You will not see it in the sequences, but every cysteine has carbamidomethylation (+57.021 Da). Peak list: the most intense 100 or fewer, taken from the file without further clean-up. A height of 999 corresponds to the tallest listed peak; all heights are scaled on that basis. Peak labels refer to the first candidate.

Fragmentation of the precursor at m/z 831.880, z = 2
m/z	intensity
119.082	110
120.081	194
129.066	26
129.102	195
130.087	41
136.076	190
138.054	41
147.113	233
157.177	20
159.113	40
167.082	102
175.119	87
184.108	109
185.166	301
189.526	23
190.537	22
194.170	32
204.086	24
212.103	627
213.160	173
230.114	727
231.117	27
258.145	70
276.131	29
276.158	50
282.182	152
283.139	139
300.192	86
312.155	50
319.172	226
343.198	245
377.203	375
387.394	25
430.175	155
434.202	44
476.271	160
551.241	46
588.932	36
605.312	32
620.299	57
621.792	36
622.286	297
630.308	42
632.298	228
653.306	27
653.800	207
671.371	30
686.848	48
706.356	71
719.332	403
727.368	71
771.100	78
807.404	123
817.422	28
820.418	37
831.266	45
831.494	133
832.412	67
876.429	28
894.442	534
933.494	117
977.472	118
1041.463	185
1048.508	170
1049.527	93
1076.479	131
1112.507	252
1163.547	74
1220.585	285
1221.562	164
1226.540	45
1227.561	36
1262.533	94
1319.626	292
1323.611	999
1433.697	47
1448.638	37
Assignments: 1323.611 [y12], 894.442 [y8], 377.203 [y3], 622.286 [b6], 1112.507 [y10], 147.113 [y1], 653.800 [y12-NH3++], 129.102 [y1-H2O], 1041.463 [y9], 1048.508 [y10-CH4SO], 476.271 [y4], 430.175 [internal PNAM(ox)], 283.139 [internal PNA], 807.404 [y7], 977.472 [y9-CH4SO], 706.356 [y6], 258.145 [y2-H2O], 276.158 [y2], 312.155 [a3], 551.241 [b5], 1226.540 [y11], 130.087 [y1-NH3], 605.312 [y5], 876.429 [y8-H2O], 653.306 [y12-H2O++]
Leading candidate: (pyro)-QDLPNAM(ox)STTEVTEK (very strong, 99%)
Mods: cyclisation to pyroglutamate on the N-terminus and oxidation on M7
Monoisotopic mass: 1661.7454 Da
Matched intensity: 42%
Bond coverage: 12 of 14

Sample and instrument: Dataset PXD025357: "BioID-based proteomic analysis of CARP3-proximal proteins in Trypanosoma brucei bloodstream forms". The sample originates from Trypanosoma brucei. The sample: material: cells; time: bloodstream form. The digestion used trypsin. Instrument: Q Exactive. These are deconvoluted peaks, so an ion of higher charge, the precursor included, can appear at its 1+ m/z.